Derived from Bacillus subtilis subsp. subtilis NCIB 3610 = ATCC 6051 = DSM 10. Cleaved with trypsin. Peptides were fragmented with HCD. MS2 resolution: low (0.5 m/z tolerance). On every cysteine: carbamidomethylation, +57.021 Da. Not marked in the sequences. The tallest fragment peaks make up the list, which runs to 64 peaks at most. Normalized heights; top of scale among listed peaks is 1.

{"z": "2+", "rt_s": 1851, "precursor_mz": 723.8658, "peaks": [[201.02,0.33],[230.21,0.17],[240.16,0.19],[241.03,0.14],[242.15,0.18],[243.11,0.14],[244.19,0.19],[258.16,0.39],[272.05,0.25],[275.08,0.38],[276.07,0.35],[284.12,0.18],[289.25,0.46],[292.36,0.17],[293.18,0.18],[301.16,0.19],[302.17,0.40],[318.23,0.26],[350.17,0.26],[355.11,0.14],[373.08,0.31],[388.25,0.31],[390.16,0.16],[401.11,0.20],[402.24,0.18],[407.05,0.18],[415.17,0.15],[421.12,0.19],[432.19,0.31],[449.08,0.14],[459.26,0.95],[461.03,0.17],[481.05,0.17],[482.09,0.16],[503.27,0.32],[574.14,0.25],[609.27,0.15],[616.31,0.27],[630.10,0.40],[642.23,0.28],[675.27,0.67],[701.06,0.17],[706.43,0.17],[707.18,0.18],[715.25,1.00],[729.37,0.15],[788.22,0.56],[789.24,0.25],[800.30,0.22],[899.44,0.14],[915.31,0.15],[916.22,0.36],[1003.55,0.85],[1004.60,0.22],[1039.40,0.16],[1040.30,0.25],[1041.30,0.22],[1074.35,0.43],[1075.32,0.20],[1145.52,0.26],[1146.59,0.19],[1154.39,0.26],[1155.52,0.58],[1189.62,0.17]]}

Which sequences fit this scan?
TAEAASQLTDGIGGR 99%

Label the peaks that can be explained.
459.26: y5 | 1003.55: y10 | 675.27: y7 | 788.22: y8 | 289.25: y3 | 1074.35: y11 | 302.17: b3 | 916.22: y9 | 373.08: b4 | 642.23: b7-NH3 | 1145.52: y12 | 789.24: y8 M+1 | 574.14: y6 | 272.05: y3-NH3 | 1004.60: y10 M+1 | 1075.32: y11 M+1 | 1146.59: y12 M+1 | 284.12: b3-H2O | 899.44: y9-NH3 | 355.11: b4-H2O

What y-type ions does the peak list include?
y3, y5, y6, y7, y8, y9, y10, y11 and y12.